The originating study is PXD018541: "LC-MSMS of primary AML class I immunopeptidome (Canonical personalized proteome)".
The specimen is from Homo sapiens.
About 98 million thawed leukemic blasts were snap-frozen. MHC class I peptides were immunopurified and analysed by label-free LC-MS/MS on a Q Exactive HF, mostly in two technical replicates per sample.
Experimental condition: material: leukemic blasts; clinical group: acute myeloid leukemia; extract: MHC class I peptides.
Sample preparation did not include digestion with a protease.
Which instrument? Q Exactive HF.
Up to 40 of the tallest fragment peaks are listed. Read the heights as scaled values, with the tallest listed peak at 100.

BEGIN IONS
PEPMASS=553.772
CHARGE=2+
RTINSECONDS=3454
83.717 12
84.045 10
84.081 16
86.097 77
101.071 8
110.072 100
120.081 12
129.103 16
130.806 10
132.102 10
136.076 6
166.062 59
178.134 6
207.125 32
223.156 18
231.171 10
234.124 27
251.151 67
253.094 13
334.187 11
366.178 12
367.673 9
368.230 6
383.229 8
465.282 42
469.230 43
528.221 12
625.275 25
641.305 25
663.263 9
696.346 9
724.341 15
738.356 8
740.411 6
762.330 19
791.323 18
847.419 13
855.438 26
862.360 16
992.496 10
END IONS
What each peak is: 132.102 = y1; 663.263 = b5; 791.323 = b6; 862.360 = b7; 84.045 = a1; 86.097 = immonium L/I; 101.071 = immonium Q; 110.072 = immonium H; 136.076 = immonium Y
Peptide call: (pyro)-QHHNYQAIL
Reliability: 70%
Lower-ranked matches: DEMRMQALL (confidence 30%)
Measured neutral mass: 1105.529 Da
Looks chimeric with: IHDFQPHVI [z=2] - 231.171 = y2; 251.151 = b2; 366.178 = b3; 368.230 = y3; 465.282 = y4; 641.305 = b5; 738.356 = b6; 740.411 = y6; 855.438 = y7; 992.496 = y8